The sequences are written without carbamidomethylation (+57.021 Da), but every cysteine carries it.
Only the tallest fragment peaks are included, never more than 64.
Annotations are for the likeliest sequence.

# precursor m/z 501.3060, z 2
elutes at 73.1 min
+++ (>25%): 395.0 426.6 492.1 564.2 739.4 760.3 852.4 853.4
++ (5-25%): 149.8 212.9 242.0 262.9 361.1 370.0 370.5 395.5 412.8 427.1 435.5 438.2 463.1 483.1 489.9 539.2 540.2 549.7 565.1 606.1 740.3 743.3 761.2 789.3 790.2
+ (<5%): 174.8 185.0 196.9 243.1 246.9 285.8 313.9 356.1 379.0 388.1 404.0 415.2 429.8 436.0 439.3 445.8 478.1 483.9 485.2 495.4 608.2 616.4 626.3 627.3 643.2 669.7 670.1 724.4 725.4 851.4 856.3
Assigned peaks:
149.8	y1
242.0	b2
262.9	y2
426.6	b8++
438.2	b4
439.3	b4 isotope
463.1	y4
492.1	parent-H2O++
539.2	b5
540.2	b5 isotope
564.2	y5
565.1	y5 isotope
608.2	b6-H2O
626.3	b6
739.4	b7
740.3	b7 isotope
760.3	y7
761.2	y7 isotope
852.4	b8
853.4	b8 isotope
Putative peptide: KIPVTSLLM (confidence 0.98)
Monoisotopic mass: 1000.5991 Da; Explained intensity: 63%; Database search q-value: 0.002; Neutral mass: 1000.597 Da; Peptide ends: one end was not made by the enzyme; Order not fixed by the main ion series: K1-I2, P3-V4

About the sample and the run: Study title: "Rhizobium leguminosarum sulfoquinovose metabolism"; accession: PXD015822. Taxon: Rhizobium cf. leguminosarum. Sample details: material: whole cell lysate; treatment: sulfoquinovose. Protease used: trypsin. Spectra were recorded on LTQ Orbitrap Elite using CID fragmentation. The fragment scans are low resolution (about ±0.5 m/z).